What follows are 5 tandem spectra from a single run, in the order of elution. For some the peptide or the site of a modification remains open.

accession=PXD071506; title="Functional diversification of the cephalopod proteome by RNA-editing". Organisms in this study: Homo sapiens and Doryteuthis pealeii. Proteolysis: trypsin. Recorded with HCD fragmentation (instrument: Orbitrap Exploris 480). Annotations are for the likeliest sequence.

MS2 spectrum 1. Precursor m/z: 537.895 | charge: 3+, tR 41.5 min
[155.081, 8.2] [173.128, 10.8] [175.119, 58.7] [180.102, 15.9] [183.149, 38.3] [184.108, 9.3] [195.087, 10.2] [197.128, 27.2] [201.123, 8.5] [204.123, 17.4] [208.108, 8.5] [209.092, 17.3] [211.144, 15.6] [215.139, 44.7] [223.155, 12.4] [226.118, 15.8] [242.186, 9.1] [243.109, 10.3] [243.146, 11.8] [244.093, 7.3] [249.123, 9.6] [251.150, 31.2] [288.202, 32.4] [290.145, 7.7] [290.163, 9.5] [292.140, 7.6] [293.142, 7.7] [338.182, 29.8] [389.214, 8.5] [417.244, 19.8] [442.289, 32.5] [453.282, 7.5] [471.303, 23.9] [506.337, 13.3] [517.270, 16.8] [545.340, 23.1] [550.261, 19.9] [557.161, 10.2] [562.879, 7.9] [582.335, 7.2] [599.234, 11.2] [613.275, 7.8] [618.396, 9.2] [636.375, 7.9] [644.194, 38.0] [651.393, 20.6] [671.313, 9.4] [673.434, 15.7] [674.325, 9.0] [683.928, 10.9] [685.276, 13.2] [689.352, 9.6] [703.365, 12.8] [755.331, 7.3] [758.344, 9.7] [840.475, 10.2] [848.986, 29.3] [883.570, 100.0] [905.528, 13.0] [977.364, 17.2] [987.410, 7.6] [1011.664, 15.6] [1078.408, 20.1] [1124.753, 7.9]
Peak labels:
175.119	y1+
557.161	y3+
644.194	y4+
977.364	y7+
1078.408	y8+
685.276	y11++
599.234	y9-H2O++
674.325	b7-H2O+
215.139	a2+
292.140	int(PGH)
613.275	int(PGHTGY)
ID: ELPGHTGYLSC[Cysteinyl]C[Carbamidomethyl]R, very likely

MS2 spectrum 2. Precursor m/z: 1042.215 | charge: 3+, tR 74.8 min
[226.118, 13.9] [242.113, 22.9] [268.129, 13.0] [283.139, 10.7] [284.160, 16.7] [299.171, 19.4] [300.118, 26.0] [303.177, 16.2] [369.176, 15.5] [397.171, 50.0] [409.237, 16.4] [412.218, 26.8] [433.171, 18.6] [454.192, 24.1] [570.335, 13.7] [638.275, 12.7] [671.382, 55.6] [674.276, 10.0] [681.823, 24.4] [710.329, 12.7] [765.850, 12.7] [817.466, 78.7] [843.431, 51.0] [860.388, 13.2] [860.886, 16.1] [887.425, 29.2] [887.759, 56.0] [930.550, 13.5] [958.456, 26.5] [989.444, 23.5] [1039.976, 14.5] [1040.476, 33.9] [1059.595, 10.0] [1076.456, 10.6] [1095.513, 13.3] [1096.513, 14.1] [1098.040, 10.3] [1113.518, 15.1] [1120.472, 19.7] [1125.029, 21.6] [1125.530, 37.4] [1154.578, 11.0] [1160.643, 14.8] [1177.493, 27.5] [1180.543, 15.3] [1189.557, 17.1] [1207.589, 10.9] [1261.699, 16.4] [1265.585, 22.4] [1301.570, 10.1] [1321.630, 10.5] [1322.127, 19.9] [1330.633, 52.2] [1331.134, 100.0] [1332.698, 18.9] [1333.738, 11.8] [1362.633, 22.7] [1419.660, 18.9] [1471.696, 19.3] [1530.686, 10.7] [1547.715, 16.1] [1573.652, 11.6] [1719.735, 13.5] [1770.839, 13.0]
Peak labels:
817.466	y7+
409.237	y7++
930.550	y8+
1059.595	y9+
1160.643	y10+
303.177	y5-H2O++
ID: KEAAENSLVAYKAASDIAMTELPPTHPIR with an M+1 precursor, toss-up

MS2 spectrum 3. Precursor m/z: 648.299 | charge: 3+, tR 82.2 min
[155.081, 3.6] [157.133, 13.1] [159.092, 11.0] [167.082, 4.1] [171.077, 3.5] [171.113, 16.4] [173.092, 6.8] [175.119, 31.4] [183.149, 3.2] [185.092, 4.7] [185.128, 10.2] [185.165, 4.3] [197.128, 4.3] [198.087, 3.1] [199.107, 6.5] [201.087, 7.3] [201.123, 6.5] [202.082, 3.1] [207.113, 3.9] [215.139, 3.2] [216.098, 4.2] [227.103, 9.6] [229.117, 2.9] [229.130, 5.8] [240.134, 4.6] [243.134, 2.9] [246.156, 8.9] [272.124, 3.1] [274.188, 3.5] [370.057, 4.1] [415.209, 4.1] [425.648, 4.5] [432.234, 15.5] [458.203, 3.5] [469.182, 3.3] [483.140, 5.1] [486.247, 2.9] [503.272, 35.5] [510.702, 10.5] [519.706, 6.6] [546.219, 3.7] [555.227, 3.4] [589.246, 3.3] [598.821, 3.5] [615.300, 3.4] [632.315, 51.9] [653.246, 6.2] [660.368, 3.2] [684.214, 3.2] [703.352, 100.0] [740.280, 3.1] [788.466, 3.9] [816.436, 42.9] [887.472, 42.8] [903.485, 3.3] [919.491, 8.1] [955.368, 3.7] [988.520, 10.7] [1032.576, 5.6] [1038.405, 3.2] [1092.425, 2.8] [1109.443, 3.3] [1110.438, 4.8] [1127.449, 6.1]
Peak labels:
175.119	y1+
246.156	y2+
432.234	y3+
503.272	y4+
632.315	y5+
703.352	y6+
816.436	y7+
887.472	y8+
988.520	y9+
171.113	b2+
653.246	b5+
740.280	b6+
955.368	b8+
1127.449	b10+
229.130	y2-NH3+
415.209	y3-NH3+
486.247	y4-NH3+
589.246	b5-CH4SO+
1038.405	b9-H2O+
1109.443	b10-H2O+
155.081	int(TA-H2O)
157.133	int(AI-CO)
173.092	int(TA)
185.128	int(AI)
198.087	int(NT-H2O)
201.087	int(AE)
201.123	int(LS)
202.082	int(SN)
216.098	int(NT)
272.124	int(AEA)
370.057	int(C[Cysteinyl]M[Oxidation])
458.203	int(AEAW)
483.140	int(C[Cysteinyl]M[Oxidation]L)
159.092	immonium W
ID: AVC[Cysteinyl]M[Oxidation]LSNTTAIAEAWAR, very likely

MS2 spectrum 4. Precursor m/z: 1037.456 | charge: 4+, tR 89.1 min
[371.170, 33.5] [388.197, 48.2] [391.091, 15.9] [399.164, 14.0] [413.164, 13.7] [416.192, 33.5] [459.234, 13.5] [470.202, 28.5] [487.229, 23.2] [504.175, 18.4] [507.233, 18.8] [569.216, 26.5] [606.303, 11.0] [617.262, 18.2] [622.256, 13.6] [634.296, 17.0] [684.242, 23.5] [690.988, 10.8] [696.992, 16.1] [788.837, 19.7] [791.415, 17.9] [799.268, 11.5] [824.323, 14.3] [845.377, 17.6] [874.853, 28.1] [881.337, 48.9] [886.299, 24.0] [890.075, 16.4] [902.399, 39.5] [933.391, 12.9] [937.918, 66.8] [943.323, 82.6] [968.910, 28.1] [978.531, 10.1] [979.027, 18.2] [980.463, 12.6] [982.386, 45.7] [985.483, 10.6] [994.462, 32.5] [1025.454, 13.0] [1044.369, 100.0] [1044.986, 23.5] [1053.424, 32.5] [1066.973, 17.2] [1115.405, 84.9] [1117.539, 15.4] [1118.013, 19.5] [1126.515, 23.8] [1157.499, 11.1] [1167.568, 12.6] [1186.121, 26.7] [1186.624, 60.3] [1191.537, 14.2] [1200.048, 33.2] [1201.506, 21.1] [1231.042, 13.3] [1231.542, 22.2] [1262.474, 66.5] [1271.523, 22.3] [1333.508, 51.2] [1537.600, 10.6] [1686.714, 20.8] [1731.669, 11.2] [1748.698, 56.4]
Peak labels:
569.216	y4+
684.242	y5+
799.268	y6+
886.299	y7+
943.323	y8+
1044.369	y9+
1115.405	y10+
1262.474	y11+
1333.508	y12+
1537.600	y14+
1748.698	y16+
874.853	y16++
788.837	b14++
845.377	b15++
902.399	b16++
937.918	b17++
994.462	b18++
1044.986	b19++
696.992	b19+++
1126.515	b20++
1200.048	b21++
1731.669	y16-NH3+
1191.537	b21-NH3++
416.192	int(FPNG)
459.234	int(GIC[Carbamidomethyl]K)
487.229	int(PNGFA)
634.296	int(PNGFAF)
ID: DGIC[Carbamidomethyl]KQTFTGHESDINAITYFPNGFAFATGSDDATC[Cysteinyl]R, very likely

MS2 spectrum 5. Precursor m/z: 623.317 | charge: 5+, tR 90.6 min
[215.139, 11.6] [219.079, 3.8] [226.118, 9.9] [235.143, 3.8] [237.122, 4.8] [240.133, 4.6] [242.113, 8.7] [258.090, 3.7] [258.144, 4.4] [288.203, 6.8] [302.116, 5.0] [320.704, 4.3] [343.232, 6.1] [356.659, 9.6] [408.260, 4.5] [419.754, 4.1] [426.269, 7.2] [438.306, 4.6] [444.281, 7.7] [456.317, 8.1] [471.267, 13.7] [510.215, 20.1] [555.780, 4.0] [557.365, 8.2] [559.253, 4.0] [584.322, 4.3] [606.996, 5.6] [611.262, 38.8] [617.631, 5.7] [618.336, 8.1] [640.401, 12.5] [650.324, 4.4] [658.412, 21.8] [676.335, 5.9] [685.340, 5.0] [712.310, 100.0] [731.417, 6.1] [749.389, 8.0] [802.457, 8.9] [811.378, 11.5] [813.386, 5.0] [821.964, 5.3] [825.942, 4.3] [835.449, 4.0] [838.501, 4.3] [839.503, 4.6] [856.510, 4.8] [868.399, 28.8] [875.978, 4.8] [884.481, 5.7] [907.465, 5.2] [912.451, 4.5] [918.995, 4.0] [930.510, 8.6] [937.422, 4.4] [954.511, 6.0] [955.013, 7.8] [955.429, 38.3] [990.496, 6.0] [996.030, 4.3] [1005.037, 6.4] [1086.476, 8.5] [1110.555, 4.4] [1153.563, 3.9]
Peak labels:
288.203	y2+
510.215	y3+
611.262	y4+
712.310	y5+
356.659	y5++
811.378	y6+
868.399	y7+
955.429	y8+
1086.476	y9+
215.139	b2+
343.232	b3+
456.317	b4+
557.365	b5+
658.412	b6+
856.510	b8+
884.481	b16++
937.422	y8-H2O+
438.306	b4-H2O+
640.401	b6-H2O+
320.704	b6-H2O++
838.501	b8-H2O+
419.754	b8-H2O++
825.942	b15-H2O++
875.978	b16-NH3++
918.995	b17-H2O++
954.511	b18-H2O++
955.013	b18-NH3++
1005.037	b19-H2O++
219.079	int(MS)
240.133	int(VSA-H2O)
258.144	int(VSA)
444.281	int(KLTT)
839.503	b8-H2O+ M+1
ID: TLKLTTPTYGDLNHLVSATMSGVTTC[Cysteinyl]LR, very likely